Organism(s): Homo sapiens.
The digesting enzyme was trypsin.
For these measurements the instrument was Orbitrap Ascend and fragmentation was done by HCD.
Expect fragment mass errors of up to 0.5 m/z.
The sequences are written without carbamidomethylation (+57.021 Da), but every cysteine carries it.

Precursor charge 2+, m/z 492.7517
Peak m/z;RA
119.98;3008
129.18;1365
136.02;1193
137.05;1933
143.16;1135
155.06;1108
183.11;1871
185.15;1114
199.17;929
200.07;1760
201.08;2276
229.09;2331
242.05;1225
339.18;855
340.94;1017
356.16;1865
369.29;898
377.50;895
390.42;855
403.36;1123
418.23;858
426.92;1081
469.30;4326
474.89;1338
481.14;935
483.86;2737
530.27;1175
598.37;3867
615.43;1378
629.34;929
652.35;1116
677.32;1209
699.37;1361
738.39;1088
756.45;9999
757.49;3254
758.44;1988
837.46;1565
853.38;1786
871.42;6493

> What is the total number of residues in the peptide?
Length: 9 residues.

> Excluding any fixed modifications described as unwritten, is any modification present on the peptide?
Yes. Modification(s): a heavy SILAC label on R9.

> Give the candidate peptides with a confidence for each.
LDGTEINGR(+10.01)
Certainty: 99%

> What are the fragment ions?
{"756.45": "y(7)", "871.42": "y(8)", "469.30": "y(4)", "598.37": "y(5)", "757.49": "y(7) isotope", "483.86": "prec-H2O(2+)", "229.09": "b(2)", "201.08": "a(2)", "356.16": "y(3)", "853.38": "y(8)-H2O", "699.37": "y(6)", "242.05": "y(2)", "185.15": "y(1)", "738.39": "y(7)-H2O", "629.34": "b(6)", "339.18": "y(3)-NH3"}

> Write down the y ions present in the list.
y1, y2, y3, y4, y5, y6, y7 and y8.